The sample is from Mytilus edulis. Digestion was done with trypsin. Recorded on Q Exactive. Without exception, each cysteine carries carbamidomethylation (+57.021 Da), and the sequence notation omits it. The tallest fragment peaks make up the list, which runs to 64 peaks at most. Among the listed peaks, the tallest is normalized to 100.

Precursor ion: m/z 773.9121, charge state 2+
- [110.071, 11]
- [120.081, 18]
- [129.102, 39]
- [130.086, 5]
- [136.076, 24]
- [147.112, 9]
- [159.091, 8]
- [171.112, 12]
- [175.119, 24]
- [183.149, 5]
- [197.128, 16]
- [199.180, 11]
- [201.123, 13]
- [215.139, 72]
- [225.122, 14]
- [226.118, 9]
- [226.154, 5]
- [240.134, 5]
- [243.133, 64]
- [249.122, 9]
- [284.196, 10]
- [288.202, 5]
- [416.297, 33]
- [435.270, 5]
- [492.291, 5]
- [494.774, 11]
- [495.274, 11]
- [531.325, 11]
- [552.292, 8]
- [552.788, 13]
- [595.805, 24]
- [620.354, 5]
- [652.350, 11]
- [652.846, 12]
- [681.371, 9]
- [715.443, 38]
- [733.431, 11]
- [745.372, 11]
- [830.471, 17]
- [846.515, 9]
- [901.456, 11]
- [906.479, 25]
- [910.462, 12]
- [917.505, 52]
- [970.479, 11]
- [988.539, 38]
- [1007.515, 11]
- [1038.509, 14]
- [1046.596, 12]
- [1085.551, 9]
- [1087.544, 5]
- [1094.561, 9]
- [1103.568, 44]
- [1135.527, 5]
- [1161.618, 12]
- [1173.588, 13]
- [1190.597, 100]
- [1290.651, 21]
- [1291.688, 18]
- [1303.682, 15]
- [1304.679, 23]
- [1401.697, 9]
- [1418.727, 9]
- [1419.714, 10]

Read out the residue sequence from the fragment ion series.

Charge 2+ and m/z 773.9121 put the neutral mass of the precursor at 1545.810 Da.

Reading from the C-terminal end, the y series starts at water plus a proton (19.018):
y1 175.119: +156.101 = R
y3 435.270: +260.151 = a gap, perhaps F + L/I
y4 492.291: +57.021 = G
y5 620.354: +128.063 = Q
y6 733.431: +113.077 = L/I
y7 846.515: +113.084 = L/I
y9 1046.596: +200.081 = a gap, perhaps A + E
y10 1161.618: +115.022 = D
y11 1290.651: +129.033 = E
y12 1418.727: +128.076 = Q
MH+ exceeds the last y ion by 128.09, corresponding to K

Together the steps give KQED{200.081}LLQG{260.151}R, with each open stretch written as its mass. I and L are not distinguished.

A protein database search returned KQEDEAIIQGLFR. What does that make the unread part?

200.081 Da is EA, whose residues add up to 200.080.
260.151 Da is LF, whose residues add up to 260.152.
The whole peptide comes to 1545.815 Da, against 1545.810 measured.

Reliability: 0.99
Explained peaks:
120.081	immonium F
175.119	y1
240.134	b2-NH3
435.270	y3
492.291	y4
620.354	y5
733.431	y6
846.515	y7
910.462	b8-NH3
1038.509	b9-NH3
1046.596	y9
1094.561	b10-H2O
1161.618	y10
1290.651	y11
1401.697	y12-NH3
1418.727	y12